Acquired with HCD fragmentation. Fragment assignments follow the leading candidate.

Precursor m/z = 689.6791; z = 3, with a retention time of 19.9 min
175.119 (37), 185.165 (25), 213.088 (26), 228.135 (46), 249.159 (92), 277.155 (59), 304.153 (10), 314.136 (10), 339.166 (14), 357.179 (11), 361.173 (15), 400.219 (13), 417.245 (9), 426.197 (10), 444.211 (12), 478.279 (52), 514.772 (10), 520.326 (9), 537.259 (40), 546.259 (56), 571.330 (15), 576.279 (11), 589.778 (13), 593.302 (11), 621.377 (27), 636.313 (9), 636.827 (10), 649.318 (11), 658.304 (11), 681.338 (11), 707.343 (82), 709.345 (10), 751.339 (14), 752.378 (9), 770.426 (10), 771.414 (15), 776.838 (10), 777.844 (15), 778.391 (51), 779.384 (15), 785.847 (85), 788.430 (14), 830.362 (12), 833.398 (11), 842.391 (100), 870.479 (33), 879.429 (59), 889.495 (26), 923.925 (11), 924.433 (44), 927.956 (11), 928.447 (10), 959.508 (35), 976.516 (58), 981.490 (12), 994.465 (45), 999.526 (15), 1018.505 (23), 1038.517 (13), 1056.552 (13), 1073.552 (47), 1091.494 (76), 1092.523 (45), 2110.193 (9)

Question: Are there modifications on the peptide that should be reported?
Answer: Yes; acetylation on the N-terminus.

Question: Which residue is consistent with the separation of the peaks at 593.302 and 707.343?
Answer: A difference of 114.041 is observed; it matches asparagine (N), residue mass 114.043.

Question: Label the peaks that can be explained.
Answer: 175.119 (y1); 478.279 (y4); 593.302 (y5); 707.343 (y6); 778.391 (y7); 879.429 (y8); 994.465 (y9); 1091.494 (y10); 546.259 (y10²⁺); 589.778 (y11²⁺); 520.326 (b4); 621.377 (b5); 889.495 (b8); 976.516 (b9); 1073.552 (b10); 576.279 (y5-NH3); 537.259 (y10-H2O²⁺); 959.508 (b9-NH3); 1056.552 (b10-NH3); 636.313 (b12-H2O²⁺); 636.827 (b12-NH3²⁺); 213.088 (int(PD)); 314.136 (int(PDT))

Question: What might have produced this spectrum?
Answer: [+42.0106]-VLKHTGPNSPDTANDGFVR
Probability: 0.99
Also possible: none in contention

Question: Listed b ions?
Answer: b4, b5, b8, b9 and b10.

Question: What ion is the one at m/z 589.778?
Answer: The ion y11²⁺ gives the peak at m/z 589.778; it corresponds to the last 11 residues (SPDTANDGFVR), charge 2+.

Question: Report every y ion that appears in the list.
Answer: y1, y4, y5, y6, y7, y8, y9, y10 and y11.